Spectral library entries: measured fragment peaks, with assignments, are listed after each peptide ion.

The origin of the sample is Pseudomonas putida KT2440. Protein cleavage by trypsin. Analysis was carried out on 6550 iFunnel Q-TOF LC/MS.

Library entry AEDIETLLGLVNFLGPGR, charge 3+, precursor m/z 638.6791
72.080|368 [imm(V)]  84.043|48 [imm(E-H2O)]  86.096|999 [imm(L/I)]  102.054|111 [imm(E)]  104.053|87
120.082|279 [imm(F)]  127.088|37  136.067|109  143.117|98  157.133|37
173.092|85 [a2+]  185.165|60  225.158|44  231.148|46  234.120|81
245.075|99 [internal ED]  316.117|84 [b3+]  318.099|39  326.176|45  329.189|79 [y3+]
373.129|53  386.216|375 [y4+]  387.213|103  434.717|52  443.230|39
478.274|76 [y9-NH3++]  499.298|182 [y5+]  550.268|61  553.297|37  569.306|37
571.844|53 [y11++]  636.834|60  641.427|169  641.632|37  641.916|78
642.501|58  646.372|95 [y6+]  657.359|35  685.372|57  709.454|57
721.383|37  724.352|37  729.356|48  735.604|57  742.393|35
743.958|37  754.366|37 [b7-H2O+]  760.410|118 [y7+]  761.083|38  771.370|86
772.350|107  773.378|77  791.440|55 [y15-NH3++]  794.885|44  854.984|37
859.486|71 [y8+]  870.432|47  886.449|41  894.462|35  909.444|44
909.891|45  1029.583|66 [y10+]  1030.577|79  1055.557|70 [b10+]
Posterior probability: 99%